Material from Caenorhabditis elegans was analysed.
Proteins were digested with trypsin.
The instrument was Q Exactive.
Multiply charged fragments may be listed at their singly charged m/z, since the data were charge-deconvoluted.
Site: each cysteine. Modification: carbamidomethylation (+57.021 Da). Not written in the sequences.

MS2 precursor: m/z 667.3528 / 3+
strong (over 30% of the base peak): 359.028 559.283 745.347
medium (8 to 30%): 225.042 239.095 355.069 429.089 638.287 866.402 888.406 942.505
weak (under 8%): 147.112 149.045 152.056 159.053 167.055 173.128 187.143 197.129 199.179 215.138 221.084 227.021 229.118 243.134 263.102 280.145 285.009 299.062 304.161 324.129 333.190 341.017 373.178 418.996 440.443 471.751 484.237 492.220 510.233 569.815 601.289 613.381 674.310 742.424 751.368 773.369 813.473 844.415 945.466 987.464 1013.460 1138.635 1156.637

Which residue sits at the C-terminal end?
Arginine (R)

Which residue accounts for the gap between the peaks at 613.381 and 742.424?
They sit 129.043 apart, and that matches glutamate (E) (residue mass 129.043).

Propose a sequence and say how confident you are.
1. VRFPIEAEITVPTQDER 99%

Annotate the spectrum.
y2	304.161
y6^2+	373.178
b8^2+	471.751
b10-H2O^2+	569.815
b5	613.381
b6	742.424
y6	745.347
y7	844.415
b8	942.505
y8	945.466
b10	1156.637